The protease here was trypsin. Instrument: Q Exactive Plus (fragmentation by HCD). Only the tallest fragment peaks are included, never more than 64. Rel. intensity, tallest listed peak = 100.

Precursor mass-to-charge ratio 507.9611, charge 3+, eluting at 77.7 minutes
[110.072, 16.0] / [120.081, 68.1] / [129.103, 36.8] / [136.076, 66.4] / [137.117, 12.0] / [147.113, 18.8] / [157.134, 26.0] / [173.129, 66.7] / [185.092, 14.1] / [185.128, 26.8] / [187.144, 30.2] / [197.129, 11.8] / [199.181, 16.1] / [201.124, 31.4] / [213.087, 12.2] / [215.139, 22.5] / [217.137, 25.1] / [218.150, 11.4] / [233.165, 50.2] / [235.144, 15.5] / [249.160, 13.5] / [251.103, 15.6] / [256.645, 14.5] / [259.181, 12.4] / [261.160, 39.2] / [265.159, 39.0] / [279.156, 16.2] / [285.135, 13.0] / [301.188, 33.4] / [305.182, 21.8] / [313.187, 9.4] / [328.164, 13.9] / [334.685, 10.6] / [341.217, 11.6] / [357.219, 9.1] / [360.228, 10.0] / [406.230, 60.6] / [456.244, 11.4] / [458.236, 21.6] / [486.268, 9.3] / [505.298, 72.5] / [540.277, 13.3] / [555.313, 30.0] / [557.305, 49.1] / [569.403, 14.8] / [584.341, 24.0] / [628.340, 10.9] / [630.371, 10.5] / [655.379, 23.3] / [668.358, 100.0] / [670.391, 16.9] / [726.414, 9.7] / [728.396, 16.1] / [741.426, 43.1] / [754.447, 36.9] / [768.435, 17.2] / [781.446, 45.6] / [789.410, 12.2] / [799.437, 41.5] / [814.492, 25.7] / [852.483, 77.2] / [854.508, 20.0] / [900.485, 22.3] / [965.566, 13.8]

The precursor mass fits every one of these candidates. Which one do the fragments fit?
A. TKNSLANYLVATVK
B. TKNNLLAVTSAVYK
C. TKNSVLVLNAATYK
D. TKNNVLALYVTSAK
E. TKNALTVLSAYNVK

D; TKNNVLALYVTSAK.

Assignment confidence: 99%
Peak assignments:
y_6	668.358
y_8	852.483
y_5	505.298
immonium Y	136.076
y_4	406.230
b_5	557.305
y_7	781.446
b_7	741.426
y_1-H2O	129.103
y_2-NH3	201.124
internal-LA	185.128
internal-LA-CO	157.134
y_3	305.182
b_4	458.236
b_8	854.508
y_1	147.113
b_6	670.391
b_5++	279.156
internal-NNV	328.164
y_9	965.566
b_5-NH3	540.277
y_2	218.150
y_6++	334.685
Looks chimeric with: FLVAPSVPGK, 2+, precursor 507.80. Ions: b_2 261.160, y_3 301.188, b_3 360.228, y_6 584.341, y_7 655.379, y_8 754.447